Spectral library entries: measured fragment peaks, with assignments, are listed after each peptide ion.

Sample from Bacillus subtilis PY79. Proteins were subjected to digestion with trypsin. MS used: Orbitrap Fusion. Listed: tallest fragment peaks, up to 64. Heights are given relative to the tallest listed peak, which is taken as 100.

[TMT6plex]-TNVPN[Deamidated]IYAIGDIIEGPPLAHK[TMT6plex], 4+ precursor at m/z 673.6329
110.072:10 immonium H
120.081:7
136.076:51 immonium Y
155.082:4 internal-GP
157.134:5
201.124:7 internal-N[Deamidated]I-CO
213.088:13 internal-PN[Deamidated]
229.119:5 internal-N[Deamidated]I
230.171:26 cleaved tag
235.108:4 internal-YA
243.135:5 internal-IE
248.182:6
259.269:55
270.109:6
286.141:20 internal-IGD
298.177:8
326.172:4 internal-PN[Deamidated]I
331.219:4 b1
339.131:4
357.142:5
357.178:5 internal-AIGD
371.230:4
376.277:44 y1
399.225:4 internal-IGDI
436.257:4
438.200:5
445.263:15 b2
463.310:11
473.330:4
513.337:41 y2
516.337:17 a3
544.331:55 b3
563.382:5
573.847:5
584.374:31 y3
630.385:7
662.370:5
663.427:6
664.430:11
697.459:9 y4
756.412:98 b5
776.510:5
777.514:14
794.512:47 y5
841.500:12 a6
861.444:4
869.496:100 b6
890.597:6
891.571:75 y6
948.586:62 y7
1032.562:19 b7
1059.617:17 y8-H2O
1077.629:32 y8
1103.597:23 b8
1190.709:21 y9
1260.734:6
1303.797:4 y10
1388.794:8
1475.847:9 y12
1501.875:5
1506.849:6
1574.809:7
1715.972:12
1912.091:5
Reliability: firm, 98%

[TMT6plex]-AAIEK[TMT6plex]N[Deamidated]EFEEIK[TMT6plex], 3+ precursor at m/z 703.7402
110.072:4
120.081:1 immonium F
136.076:3
159.134:2
176.160:4
188.160:3
230.171:29 cleaved tag
248.182:4
259.269:100
273.213:3 a1
301.208:5 b1
315.260:2
343.255:1
372.246:6 b2
376.277:19 y1
422.262:2
457.336:1 a3
485.330:5 b3
489.362:6 y2
491.304:1
544.335:2
590.410:1
591.299:4
614.373:5 b4
618.405:4 y3
668.419:2
687.494:2
730.432:1
747.448:2 y4
752.461:2
786.459:1
814.505:3
831.513:2
894.515:3 y5
928.533:4
929.533:10
943.636:2
968.036:2
976.045:2
989.645:5
1005.547:2 y6-H2O
1014.674:3
1023.559:13 y6
1058.565:1
1086.657:28 b6
1138.586:5 y7
1184.618:5
1215.703:2 b7
1249.633:1
1338.717:1
1342.753:15
1362.763:1 b8
1463.817:1 a9
1491.815:2 b9
1592.861:1 a10
1620.857:5 b10
1733.952:2 b11
1737.972:1 y10
1792.950:1
1794.948:2
1809.011:1 y11
1880.045:4
1952.084:24
2109.210:24 p
Reliability: firm, 99%

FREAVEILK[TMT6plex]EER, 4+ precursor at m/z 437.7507
102.055:20 immonium E
110.071:87
120.081:25 immonium F
136.076:46
150.114:9
175.119:35 y1
176.160:10
183.149:16
197.129:17
215.139:9
230.171:89 cleaved tag
248.181:13
257.268:93
259.262:93
259.275:91
287.151:27 b2-NH3
301.208:12
301.244:8
304.162:38 y2
304.178:11 b2
329.240:10
376.277:100
382.238:9
386.261:16
389.146:10
405.225:23 a3
423.238:9
433.220:38 b3
433.299:14
458.282:23
473.329:10
475.346:16
476.264:44 a4
487.310:11
489.361:48
504.258:71 b4
548.284:11
548.327:11
557.351:9
575.332:52 a5
600.393:8 internal-LK[TMT6plex]E
603.327:32 b5
628.352:29
633.341:15
661.338:22
662.340:52
686.394:10
692.352:11
704.376:27 a6
732.370:53 b6
745.417:14
761.408:8
790.463:39 y4
842.516:11
858.507:18
874.490:29
903.548:77 y5
970.534:19
987.551:24
1016.632:60 y6
1115.701:20
1127.666:34 y7-H2O
1145.678:54 y7
1311.331:10
Reliability: firm, 99%